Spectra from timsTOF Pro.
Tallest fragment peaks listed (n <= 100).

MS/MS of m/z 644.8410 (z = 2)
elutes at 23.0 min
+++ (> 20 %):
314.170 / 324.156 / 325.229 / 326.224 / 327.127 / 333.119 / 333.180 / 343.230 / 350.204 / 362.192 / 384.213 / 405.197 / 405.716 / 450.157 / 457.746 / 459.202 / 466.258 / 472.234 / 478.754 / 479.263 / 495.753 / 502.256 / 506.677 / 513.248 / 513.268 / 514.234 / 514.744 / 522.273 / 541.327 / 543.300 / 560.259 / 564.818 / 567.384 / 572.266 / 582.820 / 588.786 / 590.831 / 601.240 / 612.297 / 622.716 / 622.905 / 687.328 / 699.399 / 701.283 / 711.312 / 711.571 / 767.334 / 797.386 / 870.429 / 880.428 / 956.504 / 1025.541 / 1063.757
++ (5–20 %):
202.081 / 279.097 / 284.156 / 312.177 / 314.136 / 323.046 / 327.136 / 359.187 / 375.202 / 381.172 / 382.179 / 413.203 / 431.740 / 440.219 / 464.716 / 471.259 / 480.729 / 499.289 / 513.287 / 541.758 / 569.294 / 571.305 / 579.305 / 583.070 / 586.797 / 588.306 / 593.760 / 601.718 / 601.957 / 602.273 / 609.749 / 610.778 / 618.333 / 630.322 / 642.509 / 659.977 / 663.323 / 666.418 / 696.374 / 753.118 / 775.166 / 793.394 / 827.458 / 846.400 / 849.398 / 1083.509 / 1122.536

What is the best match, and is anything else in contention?
TKINELQESLN (0.95)

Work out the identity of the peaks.
ion	m/z
b3-H2O	325.229
y3	333.180
b3	343.230
b6++	350.204
b7-NH3++	405.716
b8++	478.754
b9-H2O++	513.268
b9++	522.273
b5-NH3	569.294
y5-H2O	572.266
b6	699.399
b7	827.458
b8	956.504
b9-H2O	1025.541

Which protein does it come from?
Myosin-9 isoform X1 (LOC101513296, A0A3Q7YFX4, Cicer arietinum), residues 889 to 899.

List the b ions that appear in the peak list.
b3, b6, b7, b8 and b9.

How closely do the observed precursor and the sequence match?
+0.3 ppm, based on a calculated m/z of 644.8408.